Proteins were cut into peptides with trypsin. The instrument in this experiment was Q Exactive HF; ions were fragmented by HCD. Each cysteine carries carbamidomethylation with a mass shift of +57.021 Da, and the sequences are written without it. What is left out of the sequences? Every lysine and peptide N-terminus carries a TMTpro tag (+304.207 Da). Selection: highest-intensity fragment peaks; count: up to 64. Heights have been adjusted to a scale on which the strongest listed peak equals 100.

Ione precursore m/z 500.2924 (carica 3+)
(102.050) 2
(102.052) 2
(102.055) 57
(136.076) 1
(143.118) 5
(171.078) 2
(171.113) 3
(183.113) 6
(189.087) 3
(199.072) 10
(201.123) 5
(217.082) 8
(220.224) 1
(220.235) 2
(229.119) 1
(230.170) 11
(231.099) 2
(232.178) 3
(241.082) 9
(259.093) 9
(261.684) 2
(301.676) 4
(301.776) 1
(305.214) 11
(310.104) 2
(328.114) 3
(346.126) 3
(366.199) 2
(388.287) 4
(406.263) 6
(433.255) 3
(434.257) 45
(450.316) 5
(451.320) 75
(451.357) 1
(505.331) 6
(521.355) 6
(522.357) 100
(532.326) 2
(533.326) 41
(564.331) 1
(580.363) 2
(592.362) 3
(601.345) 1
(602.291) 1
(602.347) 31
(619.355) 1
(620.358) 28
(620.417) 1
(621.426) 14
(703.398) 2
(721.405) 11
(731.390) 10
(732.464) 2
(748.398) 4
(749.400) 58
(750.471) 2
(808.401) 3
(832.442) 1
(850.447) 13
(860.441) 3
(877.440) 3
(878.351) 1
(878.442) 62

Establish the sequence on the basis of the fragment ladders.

The precursor appears at m/z 500.2924 with charge 3+; its neutral mass is 1497.855 Da.

In the y series, reading runs from the C-terminus and begins at water plus a proton (19.018):
y1 451.320: +432.302 = K(+304.21)
y2 522.357: +71.037 = A
y3 621.426: +99.069 = V
y4 750.471: +129.045 = E
What is left from the last y ion to MH+: 748.39 = unidentified residues

The b-ion series, read from the N-terminus, with a start of 1.007 (one proton):
b1 434.257: +433.250 = E with the terminal +304.21
b2 533.326: +99.069 = V
b3 620.358: +87.032 = S
b4 749.400: +129.042 = E
b5 878.442: +129.042 = E
Whole peptide (MH+, less water) minus the last b ion: 602.41 = unidentified residues

The matched peptide is EVSEEVAK, calculated mass 1497.854 Da.

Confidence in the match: 99%
Peak labels: {"102.055": "imm(E)", "143.118": "internal VA-CO", "171.113": "internal VA", "189.087": "internal SE-CO", "199.072": "internal SE-H2O", "201.123": "internal EV-CO", "217.082": "internal SE", "229.119": "internal EV", "231.099": "internal EE-CO", "241.082": "internal EE-H2O", "259.093": "internal EE", "261.684": "y2 2+", "305.214": "tag ion", "328.114": "internal SEE-H2O", "346.126": "internal SEE", "406.263": "a1", "434.257": "b1", "451.320": "y1", "505.331": "a2", "522.357": "y2", "533.326": "b2", "592.362": "a3", "602.347": "b3-H2O", "620.358": "b3", "621.426": "y3", "721.405": "a4", "731.390": "b4-H2O", "732.464": "y4-H2O", "749.400": "b4", "750.471": "y4", "850.447": "a5", "860.441": "b5-H2O", "878.442": "b5"}